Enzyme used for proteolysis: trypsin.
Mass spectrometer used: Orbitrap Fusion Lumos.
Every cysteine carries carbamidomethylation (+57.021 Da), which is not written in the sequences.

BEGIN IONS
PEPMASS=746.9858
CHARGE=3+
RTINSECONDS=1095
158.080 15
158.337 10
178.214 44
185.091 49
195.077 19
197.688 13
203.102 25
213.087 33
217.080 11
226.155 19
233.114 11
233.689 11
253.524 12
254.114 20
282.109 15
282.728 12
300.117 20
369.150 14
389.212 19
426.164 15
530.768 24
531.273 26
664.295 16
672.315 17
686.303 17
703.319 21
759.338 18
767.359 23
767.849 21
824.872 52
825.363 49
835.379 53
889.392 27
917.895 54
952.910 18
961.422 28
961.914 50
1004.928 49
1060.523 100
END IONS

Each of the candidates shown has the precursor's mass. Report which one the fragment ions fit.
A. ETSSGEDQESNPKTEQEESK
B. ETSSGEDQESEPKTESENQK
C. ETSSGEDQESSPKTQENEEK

Option B.

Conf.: almost certain, 99%
Assignments: y3 at 389.21, y7 at 835.38, y9 at 1060.52, y9 2+ at 530.77, y12 2+ at 703.32, y13 2+ at 767.36, y14 2+ at 824.87, y15 2+ at 889.39, y16 2+ at 917.90, y17 2+ at 961.42, y18 2+ at 1004.93, y17-NH3 2+ at 952.91, b2-H2O at 213.09, b3-H2O at 300.12, a2 at 203.10, int. ES at 217.08, int. PK at 226.16, int. PKTESE at 672.32, y9 2+ M+1 at 531.27